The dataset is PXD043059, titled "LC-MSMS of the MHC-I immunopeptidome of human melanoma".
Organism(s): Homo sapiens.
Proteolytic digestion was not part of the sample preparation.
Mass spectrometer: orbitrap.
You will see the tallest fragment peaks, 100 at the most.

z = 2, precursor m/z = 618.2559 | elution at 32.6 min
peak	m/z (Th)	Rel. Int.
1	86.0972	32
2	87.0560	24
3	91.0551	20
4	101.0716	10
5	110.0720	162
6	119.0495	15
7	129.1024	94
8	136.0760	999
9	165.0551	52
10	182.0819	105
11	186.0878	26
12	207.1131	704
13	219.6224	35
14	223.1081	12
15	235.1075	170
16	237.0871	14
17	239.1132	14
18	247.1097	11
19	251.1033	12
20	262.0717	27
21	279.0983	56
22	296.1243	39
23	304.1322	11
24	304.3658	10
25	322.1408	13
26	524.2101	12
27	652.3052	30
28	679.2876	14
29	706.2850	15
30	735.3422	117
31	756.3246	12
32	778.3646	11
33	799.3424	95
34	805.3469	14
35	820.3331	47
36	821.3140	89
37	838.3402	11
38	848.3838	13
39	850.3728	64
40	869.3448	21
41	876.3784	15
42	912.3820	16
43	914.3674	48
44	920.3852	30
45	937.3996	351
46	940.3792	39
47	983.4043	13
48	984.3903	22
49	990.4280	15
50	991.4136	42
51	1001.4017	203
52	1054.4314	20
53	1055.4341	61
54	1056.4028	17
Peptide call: AYSDM(ox)REANY - 99%
Mods: oxidation on M5; Elemental formula: C51H74N14O20S; Theoretical neutral mass: 1234.4925 Da; Share of listed intensity explained: 77%; Bonds covered: 7 of 9; Order not fixed by the main ion series: A1-Y2, R6-E7
Explained peaks:
182.0819	y1+
296.1243	y2+
652.3052	y5+
799.3424	y6+
914.3674	y7+
1001.4017	y8+
235.1075	b2+
322.1408	b3+
869.3448	b7+
940.3792	b8+
1054.4314	b9+
279.0983	y2-NH3+
735.3422	y6-CH4SO+
850.3728	y7-CH4SO+
937.3996	y8-CH4SO+
304.1322	b3-H2O+
805.3469	b7-CH4SO+
990.4280	b9-CH4SO+
207.1131	a2+
186.0878	internal AN
223.1081	internal YS-CO
251.1033	internal YS
87.0560	immonium N
136.0760	immonium Y